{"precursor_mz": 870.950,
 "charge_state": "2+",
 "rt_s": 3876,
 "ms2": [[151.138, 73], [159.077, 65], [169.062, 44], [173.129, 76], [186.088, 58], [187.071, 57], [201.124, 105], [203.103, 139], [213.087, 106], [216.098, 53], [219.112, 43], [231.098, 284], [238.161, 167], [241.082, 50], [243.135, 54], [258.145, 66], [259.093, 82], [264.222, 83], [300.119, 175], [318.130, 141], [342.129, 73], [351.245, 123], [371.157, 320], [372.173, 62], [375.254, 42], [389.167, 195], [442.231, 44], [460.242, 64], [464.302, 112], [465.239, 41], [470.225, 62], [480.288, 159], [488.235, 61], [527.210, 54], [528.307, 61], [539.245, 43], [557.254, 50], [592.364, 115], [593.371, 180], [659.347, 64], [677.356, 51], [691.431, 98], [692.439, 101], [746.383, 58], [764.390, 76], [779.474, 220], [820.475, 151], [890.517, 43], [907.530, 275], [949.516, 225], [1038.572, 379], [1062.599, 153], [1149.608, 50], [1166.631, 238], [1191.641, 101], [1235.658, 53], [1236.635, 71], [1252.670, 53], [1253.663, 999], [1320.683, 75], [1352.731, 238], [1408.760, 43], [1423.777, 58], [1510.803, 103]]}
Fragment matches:
159.077,SA internal
203.103,a2
213.087,b2-H2O
216.098,SQ internal
231.098,b2
238.161,y2
243.135,IE internal
258.145,SAV internal
300.119,b3-H2O
318.130,b3
351.245,y3
371.157,b4-H2O
389.167,b4
460.242,a5
470.225,b5-H2O
480.288,y4
488.235,b5
557.254,b6-H2O
593.371,y5
692.439,y6
779.474,y7
907.530,y8
1038.572,y9
1149.608,y10-NH3
1166.631,y10
1235.658,y11-H2O
1236.635,y11-NH3
1253.663,y11
1352.731,y12
1423.777,y13
1510.803,y14
Interpretation: TESAVSQMQSVIELGR[Label:13C(6)] (confidence 99%)
Modified residues: a heavy SILAC label on R16; Molecular formula: C65[13C]6H123N21O27S; Monoisotopic mass: 1739.8819 Da; Intensity explained: 68%

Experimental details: In terms of species, the sample is from Homo sapiens. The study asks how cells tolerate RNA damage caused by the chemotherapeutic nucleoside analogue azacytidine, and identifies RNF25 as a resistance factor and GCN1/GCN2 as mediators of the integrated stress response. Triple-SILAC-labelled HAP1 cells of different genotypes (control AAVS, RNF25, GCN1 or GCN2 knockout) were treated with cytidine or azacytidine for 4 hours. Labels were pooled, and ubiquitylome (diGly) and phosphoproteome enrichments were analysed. Digest: trypsin. Acquisition details: instrument Q Exactive Plus, fragmentation HCD.